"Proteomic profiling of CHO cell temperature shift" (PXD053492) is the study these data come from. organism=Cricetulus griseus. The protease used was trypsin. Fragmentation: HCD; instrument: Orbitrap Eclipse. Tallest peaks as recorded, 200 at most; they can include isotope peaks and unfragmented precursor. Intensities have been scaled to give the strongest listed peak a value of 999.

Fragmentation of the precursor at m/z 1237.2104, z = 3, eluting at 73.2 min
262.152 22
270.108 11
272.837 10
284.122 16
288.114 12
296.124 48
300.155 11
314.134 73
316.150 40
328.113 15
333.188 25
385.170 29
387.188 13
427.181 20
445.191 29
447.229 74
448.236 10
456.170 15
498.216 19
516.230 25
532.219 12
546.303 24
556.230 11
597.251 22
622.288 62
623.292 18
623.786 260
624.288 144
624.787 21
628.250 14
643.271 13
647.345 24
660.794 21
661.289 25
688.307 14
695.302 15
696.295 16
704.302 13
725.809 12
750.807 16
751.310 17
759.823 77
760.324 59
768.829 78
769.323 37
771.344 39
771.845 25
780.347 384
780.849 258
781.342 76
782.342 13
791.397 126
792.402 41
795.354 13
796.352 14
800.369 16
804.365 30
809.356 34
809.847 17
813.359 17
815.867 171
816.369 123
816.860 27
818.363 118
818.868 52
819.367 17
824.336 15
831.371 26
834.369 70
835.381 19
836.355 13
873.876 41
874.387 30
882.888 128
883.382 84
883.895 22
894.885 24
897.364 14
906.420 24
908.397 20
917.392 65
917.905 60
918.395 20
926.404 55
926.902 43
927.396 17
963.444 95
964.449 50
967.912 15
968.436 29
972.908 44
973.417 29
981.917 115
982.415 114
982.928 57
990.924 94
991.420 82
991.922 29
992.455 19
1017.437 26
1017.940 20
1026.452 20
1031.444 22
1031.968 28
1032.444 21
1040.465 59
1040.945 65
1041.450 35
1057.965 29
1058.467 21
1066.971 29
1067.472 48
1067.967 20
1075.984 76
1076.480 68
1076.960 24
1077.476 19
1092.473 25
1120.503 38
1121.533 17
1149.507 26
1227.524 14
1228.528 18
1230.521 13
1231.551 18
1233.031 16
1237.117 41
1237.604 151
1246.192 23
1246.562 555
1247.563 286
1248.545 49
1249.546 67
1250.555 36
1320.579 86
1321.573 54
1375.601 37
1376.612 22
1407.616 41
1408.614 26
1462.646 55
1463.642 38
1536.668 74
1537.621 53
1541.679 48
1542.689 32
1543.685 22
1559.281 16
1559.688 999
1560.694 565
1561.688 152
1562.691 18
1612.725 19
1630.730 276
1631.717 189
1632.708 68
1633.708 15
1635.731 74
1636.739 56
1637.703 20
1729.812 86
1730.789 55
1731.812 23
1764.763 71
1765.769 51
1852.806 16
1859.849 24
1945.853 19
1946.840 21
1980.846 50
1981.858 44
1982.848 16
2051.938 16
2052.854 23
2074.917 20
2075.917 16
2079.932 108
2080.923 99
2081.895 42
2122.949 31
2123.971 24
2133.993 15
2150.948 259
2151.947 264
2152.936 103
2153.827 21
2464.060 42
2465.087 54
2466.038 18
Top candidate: SSSFGRPDGTQEASEVESEVAPSEPGEGDGSTVNASR (99%)
Modifications: none | Calculated monoisotopic mass: 3708.6259 Da | Precursor mass error: -4.5 ppm | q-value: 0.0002 | Neutral mass: 3708.609 Da | Cleavage: one end was not made by the enzyme | Order not shown by the fragments: S1-R6, P7-D8, G9-T10, G30-S31, S36-R37
Peak annotations: 262.152: y2 | 270.108: int(PDG) | 284.122: int(EPG) | 296.124: int(PSE-H2O) | 300.155: int(EVA) | 314.134: int(PSE) | 316.150: int(SEV) | 333.188: y3 | 385.170: int(APSE) | 387.188: int(ASEV) | 445.191: int(SEVE) | 447.229: y4 | 448.236: y4+i | 456.170: int(PGEGD) | 546.303: y5 | 597.251: int(PSEPGE) | 622.288: b6 | 623.292: b6+i | 623.786: y13²⁺ | 624.288: y13²⁺+i | 624.787: y13²⁺+2i | 647.345: y6 | 660.794: b13²⁺ | 688.307: y14²⁺ | 695.302: b14-H2O²⁺ | 704.302: b14²⁺ | 759.823: b15-H2O²⁺ | 760.324: b15-H2O²⁺+i | 768.829: b15²⁺ | 771.344: y16-H2O²⁺ | 771.845: y16-H2O²⁺+i | 780.347: y16²⁺ | 780.849: y16²⁺+i | 791.397: y8 | 792.402: y8+i | 809.356: b16-H2O²⁺ | 809.847: b16-NH3²⁺ | 815.867: y17²⁺ | 816.369: y17²⁺+i | 818.363: b16²⁺ | 818.868: b16²⁺+i | 819.367: b16²⁺+2i | 834.369: b8 | 873.876: b17-H2O²⁺ | 882.888: b17²⁺ | 883.382: b17²⁺+i | 906.420: y9 | 917.392: b18-H2O²⁺ | 917.905: b18-NH3²⁺ | 926.404: b18²⁺ | 926.902: b18²⁺+i | 927.396: b18²⁺+2i | 963.444: y10 | 964.449: a10 | 981.917: b19-H2O²⁺ | 982.415: b19-H2O²⁺+i | 990.924: b19²⁺ | 991.420: b19²⁺+i | 991.922: b19²⁺+2i | 992.455: b10 | 1031.444: b20-H2O²⁺ | 1040.465: b20²⁺ | 1066.971: b21-H2O²⁺ | 1067.472: b21-NH3²⁺ | 1067.967: b21-NH3²⁺+i | 1075.984: b21²⁺ | 1076.480: b21²⁺+i | 1092.473: y11 | 1120.503: b11 | 1149.507: y12 | 1231.551: p-NH3³⁺ | 1246.562: y13 | 1247.563: y13+i | 1249.546: b12 | 1250.555: b12+i | 1320.579: b13 | 1321.573: b13+i | 1375.601: y14 | 1376.612: y14+i | 1407.616: b14 | 1408.614: b14+i | 1462.646: y15 | 1463.642: y15+i | 1536.668: b15 | 1541.679: y16-H2O | 1542.689: y16-H2O+i | 1543.685: y16-H2O+2i | 1559.688: y16 | 1560.694: y16+i | 1561.688: y16+2i | 1562.691: y16+3i | 1612.725: y17-H2O | 1630.730: y17 | 1635.731: b16 | 1636.739: b16+i | 1729.812: y18 | 1764.763: b17 | 1765.769: b17+i | 1945.853: y20 | 1946.840: y20+i | 1980.846: b19 | 1981.858: b19+i | 1982.848: b19+2i | 2074.917: y21 | 2075.917: y21+i | 2079.932: b20 | 2080.923: b20+i | 2122.949: a21 | 2150.948: b21 | 2151.947: b21+i | 2152.936: b21+2i | 2464.060: b24